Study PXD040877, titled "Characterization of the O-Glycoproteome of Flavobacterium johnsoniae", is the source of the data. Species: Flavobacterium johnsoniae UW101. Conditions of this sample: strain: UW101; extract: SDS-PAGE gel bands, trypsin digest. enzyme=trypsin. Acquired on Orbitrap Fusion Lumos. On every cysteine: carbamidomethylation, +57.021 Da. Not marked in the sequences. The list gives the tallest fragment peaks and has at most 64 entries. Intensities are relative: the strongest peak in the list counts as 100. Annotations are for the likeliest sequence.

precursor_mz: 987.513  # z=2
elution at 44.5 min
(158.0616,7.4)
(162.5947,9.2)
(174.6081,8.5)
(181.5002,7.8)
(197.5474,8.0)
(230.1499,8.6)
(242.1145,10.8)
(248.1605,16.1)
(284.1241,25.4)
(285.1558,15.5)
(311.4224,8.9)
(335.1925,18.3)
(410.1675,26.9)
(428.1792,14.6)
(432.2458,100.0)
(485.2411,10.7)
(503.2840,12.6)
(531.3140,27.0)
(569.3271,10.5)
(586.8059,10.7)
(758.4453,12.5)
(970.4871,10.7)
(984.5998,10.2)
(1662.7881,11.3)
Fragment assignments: 248.1605: y(2) | 335.1925: y(3) | 432.2458: y(4) | 531.3140: y(5) | 758.4453: y(7) | 984.5998: y(9) | 242.1145: b(3) | 428.1792: b(5) | 230.1499: y(2)-H2O | 410.1675: b(5)-H2O | 284.1241: internal-PAD
Possible identities: {"SGPADVNSFDLINIVPSTK": 0.90}
Mods: none
Molecular formula: C87H140N22O30
Intensity explained: 67%
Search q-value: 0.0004
From protein: Aromatic amino acid hydroxylase (Fjoh_1902, A5FIM7)
Protein positions: 466-484
Observed mass: 1973.011 Da
Termini: one end was not made by the enzyme
Order taken from the database: S1-P3, A4-D5, V6-D10, N13-I14, T18-K19